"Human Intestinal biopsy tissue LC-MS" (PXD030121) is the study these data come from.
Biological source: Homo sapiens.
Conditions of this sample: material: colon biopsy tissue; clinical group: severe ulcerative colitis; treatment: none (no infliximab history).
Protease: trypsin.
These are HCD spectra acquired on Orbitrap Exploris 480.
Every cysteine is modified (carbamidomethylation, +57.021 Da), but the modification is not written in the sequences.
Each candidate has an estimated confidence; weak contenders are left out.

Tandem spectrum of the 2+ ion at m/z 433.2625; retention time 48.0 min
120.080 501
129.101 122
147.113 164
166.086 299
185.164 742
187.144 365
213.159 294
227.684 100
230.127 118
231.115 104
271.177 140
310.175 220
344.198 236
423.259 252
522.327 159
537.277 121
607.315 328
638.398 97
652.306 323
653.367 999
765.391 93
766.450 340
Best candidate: VLMVLYK
How sure: 99%
Next best: none
Mods: none
Calculated monoisotopic mass: 864.5143 Da
Share of listed intensity explained: 59%
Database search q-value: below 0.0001
Precursor neutral mass: 864.510 Da
Peptide ends: one end was not made by the enzyme
Identified fragments:
* 653.367 = y5
* 185.164 = a2
* 766.450 = y6
* 213.159 = b2
* 423.259 = y3
* 344.198 = b3
* 310.175 = y2
* 147.113 = y1
* 522.327 = y4
* 129.101 = y1-18
* 231.115 = MV internal